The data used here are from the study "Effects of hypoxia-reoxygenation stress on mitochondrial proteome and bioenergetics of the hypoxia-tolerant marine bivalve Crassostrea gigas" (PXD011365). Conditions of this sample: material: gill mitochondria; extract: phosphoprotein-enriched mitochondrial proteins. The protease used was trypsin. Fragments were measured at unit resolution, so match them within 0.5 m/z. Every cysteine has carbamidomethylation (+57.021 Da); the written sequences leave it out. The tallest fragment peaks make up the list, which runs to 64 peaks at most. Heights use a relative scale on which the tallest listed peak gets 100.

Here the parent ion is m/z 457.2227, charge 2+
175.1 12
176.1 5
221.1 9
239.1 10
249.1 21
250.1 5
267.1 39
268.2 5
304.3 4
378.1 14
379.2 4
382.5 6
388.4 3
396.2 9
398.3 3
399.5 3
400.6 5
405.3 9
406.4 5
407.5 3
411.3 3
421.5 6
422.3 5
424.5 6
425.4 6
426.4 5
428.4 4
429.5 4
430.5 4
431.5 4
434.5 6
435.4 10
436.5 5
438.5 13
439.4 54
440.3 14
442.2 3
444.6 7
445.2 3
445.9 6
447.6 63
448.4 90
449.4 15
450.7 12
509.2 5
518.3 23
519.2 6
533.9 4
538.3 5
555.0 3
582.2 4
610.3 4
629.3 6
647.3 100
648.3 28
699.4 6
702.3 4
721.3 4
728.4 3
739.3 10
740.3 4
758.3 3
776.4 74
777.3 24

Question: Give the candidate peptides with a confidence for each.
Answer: HEELTER
Reliability: firm, 99%

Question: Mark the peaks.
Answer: 175.1 y1, 239.1 a2, 249.1 b2-H2O, 267.1 b2, 304.3 y2, 378.1 b3-H2O, 379.2 b3-H2O+i, 396.2 b3, 405.3 y3, 448.4 p-H2O^2, 509.2 b4, 518.3 y4, 519.2 y4+i, 610.3 b5, 629.3 y5-H2O, 647.3 y5, 648.3 y5+i, 721.3 b6-H2O, 739.3 b6, 740.3 b6+i, 758.3 y6-H2O, 776.4 y6, 777.3 y6+i

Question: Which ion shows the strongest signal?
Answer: The ion y5 accounts for m/z 647.3: the last 5 residues (ELTER), charge 1+.

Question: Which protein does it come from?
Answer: Uncharacterized protein (CGI_10011903, K1PI43), residues 100 to 106 (shared; other genes: 2).

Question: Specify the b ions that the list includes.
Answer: b2, b3, b4, b5 and b6.

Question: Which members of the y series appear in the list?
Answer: y1, y2, y3, y4, y5 and y6.